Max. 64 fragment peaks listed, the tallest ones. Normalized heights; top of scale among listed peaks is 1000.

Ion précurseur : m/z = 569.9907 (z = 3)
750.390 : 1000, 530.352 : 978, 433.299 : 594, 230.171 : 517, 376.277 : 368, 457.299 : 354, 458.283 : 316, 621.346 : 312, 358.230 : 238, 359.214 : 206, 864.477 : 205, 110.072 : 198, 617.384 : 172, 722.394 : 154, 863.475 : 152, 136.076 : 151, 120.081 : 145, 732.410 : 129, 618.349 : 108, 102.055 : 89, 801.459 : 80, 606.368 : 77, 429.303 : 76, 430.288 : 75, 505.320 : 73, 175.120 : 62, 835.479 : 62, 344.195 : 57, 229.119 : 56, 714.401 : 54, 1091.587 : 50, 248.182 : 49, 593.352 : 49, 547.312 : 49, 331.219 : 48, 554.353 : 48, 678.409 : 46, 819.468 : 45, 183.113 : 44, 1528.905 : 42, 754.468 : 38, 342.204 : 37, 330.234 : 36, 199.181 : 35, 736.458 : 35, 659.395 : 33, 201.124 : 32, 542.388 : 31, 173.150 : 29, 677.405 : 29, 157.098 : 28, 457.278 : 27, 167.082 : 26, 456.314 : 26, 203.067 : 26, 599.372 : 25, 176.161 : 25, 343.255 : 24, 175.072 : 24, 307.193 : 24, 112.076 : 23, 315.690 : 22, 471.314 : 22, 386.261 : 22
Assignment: [+229.1629]-EVYELLDSPGK[+229.1629] (confident, 99%)
Modified residues: a TMT 6/10/11-plex tag on the N-terminus and a TMT 6/10/11-plex tag on K11; Elemental formula: C72[13C]8H128N14[15N]2O24; Calculated mass: 1706.9496 Da; Error: +0.4 ppm; Bond coverage: 10 of 10; From protein: Bifunctional phosphoribosylaminoimidazole carboxylase/phosphoribosylaminoimidazole succinocarboxamide synthetase (PAICS, P22234); Species: Homo sapiens
Ion assignments:
Imm-E: 102.055
Imm-Y: 136.076
internal-DS-CO: 175.072
internal-LD-CO: 201.124
internal-DS: 203.067
internal-LD: 229.119
intact tag: 230.171
a1: 331.219
internal-LLD: 342.204
b1: 359.214
y1: 376.277
a2: 430.288
y2: 433.299
b2: 458.283
y3: 530.352
a3: 593.352
y4-H2O: 599.372
y4: 617.384
b3: 621.346
y5-H2O: 714.401
a4: 722.394
y5: 732.410
b4: 750.390
a5: 835.479
b5: 863.475
b7: 1091.587

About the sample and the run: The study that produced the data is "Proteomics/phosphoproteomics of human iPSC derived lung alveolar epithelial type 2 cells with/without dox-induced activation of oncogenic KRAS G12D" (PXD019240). organism=Homo sapiens. Recorded for this sample: strain: iPSC line with NKX2-1 GFP and SFTPC tdTomato reporters; material: iPSC-derived alveolar epithelial type 2 cells; genotype: doxycycline-inducible KRAS G12D in AAVS1; extract: whole proteome; tmt mix: doxycycline vs vehicle. The protein sample was treated with trypsin for digestion. MS/MS acquired on Q Exactive HF-X. The peak lists were processed by MaxQuant, which moves fragments of known charge to their 1+ m/z.